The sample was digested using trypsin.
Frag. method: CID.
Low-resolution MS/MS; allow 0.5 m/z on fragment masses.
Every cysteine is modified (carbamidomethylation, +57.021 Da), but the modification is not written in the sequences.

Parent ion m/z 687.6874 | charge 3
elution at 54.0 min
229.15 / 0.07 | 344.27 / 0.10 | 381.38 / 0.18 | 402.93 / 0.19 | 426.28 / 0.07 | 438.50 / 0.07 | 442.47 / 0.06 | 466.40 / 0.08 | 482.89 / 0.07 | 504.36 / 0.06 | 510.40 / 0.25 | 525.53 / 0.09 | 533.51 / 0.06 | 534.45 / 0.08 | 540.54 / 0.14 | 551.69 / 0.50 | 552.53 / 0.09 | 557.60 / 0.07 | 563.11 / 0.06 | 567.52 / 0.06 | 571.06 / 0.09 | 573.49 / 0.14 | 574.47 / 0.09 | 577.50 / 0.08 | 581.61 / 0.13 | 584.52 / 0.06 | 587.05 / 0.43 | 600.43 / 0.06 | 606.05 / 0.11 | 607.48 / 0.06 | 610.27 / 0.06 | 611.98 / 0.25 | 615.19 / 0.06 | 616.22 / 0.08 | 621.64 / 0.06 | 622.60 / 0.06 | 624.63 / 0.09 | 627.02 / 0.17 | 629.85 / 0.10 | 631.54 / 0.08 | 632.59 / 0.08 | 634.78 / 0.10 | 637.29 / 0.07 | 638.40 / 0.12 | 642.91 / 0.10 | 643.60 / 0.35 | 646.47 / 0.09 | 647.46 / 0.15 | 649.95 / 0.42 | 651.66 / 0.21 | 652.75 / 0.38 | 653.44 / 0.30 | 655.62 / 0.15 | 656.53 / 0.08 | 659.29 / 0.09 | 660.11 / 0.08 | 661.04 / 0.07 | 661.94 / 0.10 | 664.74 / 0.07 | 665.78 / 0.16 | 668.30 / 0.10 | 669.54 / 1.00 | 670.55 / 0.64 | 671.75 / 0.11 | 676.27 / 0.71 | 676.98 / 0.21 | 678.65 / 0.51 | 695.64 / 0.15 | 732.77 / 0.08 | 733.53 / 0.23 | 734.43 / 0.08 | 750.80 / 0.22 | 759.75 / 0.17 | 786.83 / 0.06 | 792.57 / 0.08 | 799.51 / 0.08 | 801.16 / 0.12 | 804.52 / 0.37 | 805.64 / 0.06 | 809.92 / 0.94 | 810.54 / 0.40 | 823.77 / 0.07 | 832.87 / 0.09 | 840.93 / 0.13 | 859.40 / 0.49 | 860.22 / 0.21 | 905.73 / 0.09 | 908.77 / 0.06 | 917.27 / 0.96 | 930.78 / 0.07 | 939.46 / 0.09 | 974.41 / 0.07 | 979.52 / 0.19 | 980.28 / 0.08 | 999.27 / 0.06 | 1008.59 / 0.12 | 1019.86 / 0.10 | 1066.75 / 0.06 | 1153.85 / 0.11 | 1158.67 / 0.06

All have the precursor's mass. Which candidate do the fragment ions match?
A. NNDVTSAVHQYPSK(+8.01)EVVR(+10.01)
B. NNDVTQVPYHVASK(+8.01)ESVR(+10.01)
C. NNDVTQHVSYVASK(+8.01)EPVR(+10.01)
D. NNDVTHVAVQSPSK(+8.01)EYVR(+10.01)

Final answer: C, NNDVTQHVSYVASK(+8.01)EPVR(+10.01). Matched b and y fragment ions: 14 for A, 12 for B, 24 for C and 12 for D.

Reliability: 99%
Ions assigned:
ion	m/z
b2	229.15
b3	344.27
y3	381.38
y7(2+)	402.93
b4-NH3	426.28
y4	510.40
y14(3+)	540.54
b10-H2O(2+)	571.06
y10(2+)	577.50
y16(3+)	611.98
y11(2+)	627.02
y5	646.47
y17(3+)	649.95
y12(2+)	695.64
y6	733.53
y6+i	734.43
y13(2+)	759.75
y7	804.52
y7+i	805.64
y14(2+)	809.92
b15(2+)	840.93
y15(2+)	859.40
y16(2+)	917.27
b17(2+)	939.46
y9	1066.75
y10	1153.85
b10	1158.67